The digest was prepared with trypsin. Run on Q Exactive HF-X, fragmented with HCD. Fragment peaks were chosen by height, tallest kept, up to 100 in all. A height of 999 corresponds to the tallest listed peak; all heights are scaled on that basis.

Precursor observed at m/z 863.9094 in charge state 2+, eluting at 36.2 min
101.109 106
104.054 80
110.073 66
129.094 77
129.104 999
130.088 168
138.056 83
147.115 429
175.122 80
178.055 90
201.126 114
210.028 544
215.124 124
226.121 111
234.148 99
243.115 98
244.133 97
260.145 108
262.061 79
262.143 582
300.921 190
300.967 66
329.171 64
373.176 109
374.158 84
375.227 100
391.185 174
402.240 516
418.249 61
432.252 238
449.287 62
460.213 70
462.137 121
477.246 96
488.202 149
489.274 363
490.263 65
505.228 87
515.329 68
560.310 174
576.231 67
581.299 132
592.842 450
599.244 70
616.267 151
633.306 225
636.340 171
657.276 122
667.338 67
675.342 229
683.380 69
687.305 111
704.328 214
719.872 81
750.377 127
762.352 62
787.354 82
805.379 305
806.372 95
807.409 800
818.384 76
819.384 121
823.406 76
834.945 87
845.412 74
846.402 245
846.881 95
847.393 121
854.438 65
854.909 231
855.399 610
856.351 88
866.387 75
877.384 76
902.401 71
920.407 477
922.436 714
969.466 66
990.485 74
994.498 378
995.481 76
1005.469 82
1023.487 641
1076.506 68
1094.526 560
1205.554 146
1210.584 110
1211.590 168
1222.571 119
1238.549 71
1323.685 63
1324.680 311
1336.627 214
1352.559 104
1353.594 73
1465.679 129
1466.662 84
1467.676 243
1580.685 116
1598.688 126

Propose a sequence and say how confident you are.
- KMMNQATN(deam)GNFGGIDK, probability 0.99

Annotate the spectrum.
{"y1 +K": 147.12, "y2 +D": 262.14, "y3 +I": 375.23, "y4 +G": 432.25, "y5 +G": 489.27, "y6 +F": 636.34, "y7 +N": 750.38, "y8 +G": 807.41, "y9 +N(deam)": 922.44, "y10 +T": 1023.49, "y11 +A": 1094.53, "y12 +Q": 1222.57, "y13 +N": 1336.63, "y14 +M": 1467.68, "y15 +M": 1598.69, "b2 +KM": 260.15, "b3 +M": 391.19, "b4 +N": 505.23, "b6 +QA": 704.33, "b7 +T": 805.38, "b8 +N(deam)": 920.41, "b11 +GNF": 1238.55, "b13 +GG": 1352.56, "b14 +I": 1465.68, "b15 +D": 1580.69, "y1-H2O": 129.10, "y1-NH3": 130.09, "y2-H2O": 244.13, "y10-H2O": 1005.47, "y11-H2O": 1076.51, "y12-NH3": 1205.55, "b2-NH3": 243.12, "b3-H2O": 373.18, "b3-NH3": 374.16, "b4-NH3": 488.20, "b5-NH3": 616.27, "b6-NH3": 687.31, "b7-H2O": 787.35, "b8-H2O": 902.40, "a1": 101.11, "parent-H2O(2+)": 854.91, "parent-NH3(2+)": 855.40, "immonium M": 104.05}

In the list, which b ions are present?
b2, b3, b4, b6, b7, b8, b11, b13, b14 and b15.